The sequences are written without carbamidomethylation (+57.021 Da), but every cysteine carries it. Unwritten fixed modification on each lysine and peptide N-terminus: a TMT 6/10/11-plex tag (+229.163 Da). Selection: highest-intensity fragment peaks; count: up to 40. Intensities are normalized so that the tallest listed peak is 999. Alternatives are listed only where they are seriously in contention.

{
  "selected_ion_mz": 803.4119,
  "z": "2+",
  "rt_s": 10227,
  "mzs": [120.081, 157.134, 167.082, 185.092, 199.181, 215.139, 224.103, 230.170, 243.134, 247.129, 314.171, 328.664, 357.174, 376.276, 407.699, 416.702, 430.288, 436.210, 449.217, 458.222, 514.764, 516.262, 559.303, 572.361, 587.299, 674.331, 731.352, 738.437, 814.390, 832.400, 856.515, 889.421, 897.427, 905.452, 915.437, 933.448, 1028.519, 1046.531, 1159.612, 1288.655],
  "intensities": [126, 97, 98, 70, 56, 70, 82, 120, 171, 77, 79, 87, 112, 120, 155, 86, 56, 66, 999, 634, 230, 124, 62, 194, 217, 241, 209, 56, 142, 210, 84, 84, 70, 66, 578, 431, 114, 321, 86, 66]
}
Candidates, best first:
#1 DGNASGTTLLEALD | 0.99
Chemical formula: C64[13C]4H113N16[15N]O27; Calculated monoisotopic mass: 1604.8096 Da; Mass error: -0.2 ppm; Intensity explained: 49%; Bonds covered: 10 of 13; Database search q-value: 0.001; Neutral mass: 1604.809 Da
Marked peaks: TL internal 215.139, cleaved tag 230.170, LE internal 243.134, y2 247.129, LEA internal 314.171, b3 516.262, a4 559.303, b4 587.299, b5 674.331, b6 731.352, b7-H2O 814.390, b7 832.400, a8 905.452, b8-H2O 915.437, b8 933.448, b9-H2O 1028.519, b9 1046.531, b10 1159.612, b11 1288.655

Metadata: The sample comes from Homo sapiens. The sample: material: lung tissue; clinical group: never-smoker lung adenocarcinoma without EGFR or ALK alteration; extract: tryptic peptides, high-pH reversed-phase fraction, global proteome; fraction: 14. Enzyme used for proteolysis: trypsin. The spectra come from Q Exactive, and fragmentation was by HCD.